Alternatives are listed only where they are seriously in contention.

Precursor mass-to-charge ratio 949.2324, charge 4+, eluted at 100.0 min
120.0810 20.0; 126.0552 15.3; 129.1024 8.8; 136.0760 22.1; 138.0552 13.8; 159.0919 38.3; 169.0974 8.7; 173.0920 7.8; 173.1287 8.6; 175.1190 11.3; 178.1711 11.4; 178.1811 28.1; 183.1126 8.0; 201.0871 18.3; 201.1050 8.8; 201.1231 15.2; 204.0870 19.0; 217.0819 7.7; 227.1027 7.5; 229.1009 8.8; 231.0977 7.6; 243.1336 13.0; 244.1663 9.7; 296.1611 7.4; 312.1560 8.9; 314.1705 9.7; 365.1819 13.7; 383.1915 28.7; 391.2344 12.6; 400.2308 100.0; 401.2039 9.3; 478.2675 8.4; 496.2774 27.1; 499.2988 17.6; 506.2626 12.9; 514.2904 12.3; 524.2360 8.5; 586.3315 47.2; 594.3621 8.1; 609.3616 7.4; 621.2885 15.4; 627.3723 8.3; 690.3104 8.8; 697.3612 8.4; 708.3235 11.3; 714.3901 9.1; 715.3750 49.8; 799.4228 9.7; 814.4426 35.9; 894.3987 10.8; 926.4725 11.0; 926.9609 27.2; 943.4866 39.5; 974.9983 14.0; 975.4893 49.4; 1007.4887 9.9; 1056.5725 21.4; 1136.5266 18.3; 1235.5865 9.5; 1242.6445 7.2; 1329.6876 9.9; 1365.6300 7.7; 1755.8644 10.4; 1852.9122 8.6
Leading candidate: EALSIIGDINTTTVSTPMPPPVDDSWLQ(deam)VQ(deam)SVPAGR
ID confidence: secure, 99%
Modified residues: deamidation on Q28 and deamidation on Q30 | Chemical formula: C166H265N41O58S | Calculated monoisotopic mass: 3792.8768 Da | Precursor mass error: +6.2 ppm | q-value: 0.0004
Interpreted peaks:
120.0810 20.0 unassigned; 126.0552 15.3 unassigned; 129.1024 8.8 unassigned; 136.0760 22.1 unassigned; 138.0552 13.8 unassigned; 159.0919 38.3 immonium W; 169.0974 8.7 int PA; 173.0920 7.8 a2; 173.1287 8.6 int LS-CO; 175.1190 11.3 y1; 178.1711 11.4 unassigned; 178.1811 28.1 unassigned; 183.1126 8.0 int LS-H2O; 201.0871 18.3 b2; 201.1050 8.8 int PM-CO; 201.1231 15.2 int LS; 204.0870 19.0 unassigned; 217.0819 7.7 int Q(deam)S; 227.1027 7.5 unassigned; 229.1009 8.8 int PM; 231.0977 7.6 unassigned; 243.1336 13.0 int LQ(deam); 244.1663 9.7 unassigned; 296.1611 7.4 b3-H2O; 312.1560 8.9 int PVD; 314.1705 9.7 b3; 365.1819 13.7 unassigned; 383.1915 28.7 b4-H2O; 391.2344 12.6 int PPPV; 400.2308 100.0 y4; 401.2039 9.3 b4; 478.2675 8.4 unassigned; 496.2774 27.1 b5-H2O; 499.2988 17.6 y5; 506.2626 12.9 int PPPVD; 514.2904 12.3 b5; 524.2360 8.5 int PPVDD; 586.3315 47.2 y6; 594.3621 8.1 unassigned; 609.3616 7.4 b6-H2O; 621.2885 15.4 int PPPVDD; 627.3723 8.3 b6; 690.3104 8.8 unassigned; 697.3612 8.4 y7-H2O; 708.3235 11.3 unassigned; 714.3901 9.1 unassigned; 715.3750 49.8 y7; 799.4228 9.7 b8; 814.4426 35.9 y8; 894.3987 10.8 unassigned; 926.4725 11.0 unassigned; 926.9609 27.2 y17(2+); 943.4866 39.5 y9; 974.9983 14.0 unassigned; 975.4893 49.4 y18(2+); 1007.4887 9.9 unassigned; 1056.5725 21.4 y10; 1136.5266 18.3 unassigned; 1235.5865 9.5 unassigned; 1242.6445 7.2 y11; 1329.6876 9.9 b13; 1365.6300 7.7 unassigned; 1755.8644 10.4 y16; 1852.9122 8.6 y17

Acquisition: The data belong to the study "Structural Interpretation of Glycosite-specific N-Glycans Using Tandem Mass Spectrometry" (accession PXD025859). Experimental condition: organism: Mus musculus; material: brain; treatment: sialidase. Digestion enzyme: trypsin. Note that the data were acquired on Orbitrap Fusion Lumos with HCD fragmentation.